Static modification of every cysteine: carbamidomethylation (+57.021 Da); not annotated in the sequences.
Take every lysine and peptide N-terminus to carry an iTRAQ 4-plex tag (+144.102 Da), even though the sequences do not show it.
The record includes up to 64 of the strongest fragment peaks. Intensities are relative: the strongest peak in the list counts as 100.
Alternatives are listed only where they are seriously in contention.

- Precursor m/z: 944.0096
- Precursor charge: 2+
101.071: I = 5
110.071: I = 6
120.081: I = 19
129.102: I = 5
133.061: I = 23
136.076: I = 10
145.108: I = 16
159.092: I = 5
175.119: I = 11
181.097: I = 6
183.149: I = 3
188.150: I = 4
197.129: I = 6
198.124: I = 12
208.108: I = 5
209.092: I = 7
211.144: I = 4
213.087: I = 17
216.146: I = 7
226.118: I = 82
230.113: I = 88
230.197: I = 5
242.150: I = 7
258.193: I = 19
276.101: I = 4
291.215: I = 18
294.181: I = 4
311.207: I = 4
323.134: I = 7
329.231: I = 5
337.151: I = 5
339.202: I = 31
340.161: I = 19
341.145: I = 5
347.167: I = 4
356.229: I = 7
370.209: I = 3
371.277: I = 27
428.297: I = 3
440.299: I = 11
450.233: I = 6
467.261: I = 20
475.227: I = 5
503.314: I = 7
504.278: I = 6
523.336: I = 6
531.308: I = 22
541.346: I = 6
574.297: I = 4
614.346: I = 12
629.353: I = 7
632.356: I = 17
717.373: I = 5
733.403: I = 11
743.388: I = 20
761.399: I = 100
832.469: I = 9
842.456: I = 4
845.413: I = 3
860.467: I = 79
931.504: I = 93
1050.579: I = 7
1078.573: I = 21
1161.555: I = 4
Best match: LICTEVAFLPQIQPN
Estimated confidence: 0.99
Mods: only the fixed ones | Chemical formula: C83[13C]3H139N20[15N]O24S | Monoisotopic mass: 1886.0094 Da | Explained intensity: 81% | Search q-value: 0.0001 | Source protein: Disintegrin and metalloproteinase domain-containing protein 1b (Adam1b, Q8R534) | Residues: 564-578 | Protein's organism: Mus musculus | Observed mass: 1886.005 Da | Specificity: one end was not made by the enzyme
Ions assigned:
| m/z | ion |
|---|---|
| 101.071 | immonium Q |
| 120.081 | immonium F |
| 133.061 | y1 |
| 145.108 | tag ion |
| 183.149 | internal LP-CO |
| 198.124 | internal PQ-CO |
| 211.144 | internal LP |
| 213.087 | y2-NH3 |
| 226.118 | internal PQ |
| 230.113 | y2 |
| 230.197 | a1 |
| 242.150 | internal QI |
| 258.193 | b1 |
| 339.202 | internal LPQ |
| 340.161 | y3-H2O |
| 341.145 | y3-NH3 |
| 370.209 | internal QIQ |
| 371.277 | b2 |
| 467.261 | internal PQIQ |
| 503.314 | a3 |
| 531.308 | b3 |
| 614.346 | b4-H2O |
| 632.356 | b4 |
| 733.403 | a5 |
| 743.388 | b5-H2O |
| 761.399 | b5 |
| 832.469 | a6 |
| 842.456 | b6-H2O |
| 860.467 | b6 |
| 931.504 | b7 |
| 1050.579 | a8 |
| 1078.573 | b8 |

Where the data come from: The sample originates from Mus musculus. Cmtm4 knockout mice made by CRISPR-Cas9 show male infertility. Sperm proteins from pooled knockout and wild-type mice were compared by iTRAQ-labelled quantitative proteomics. Conditions of this sample: material: sperm; itraq mix: Cmtm4 knockout and wild type. Digestion was done with trypsin. Instrument | Q Exactive.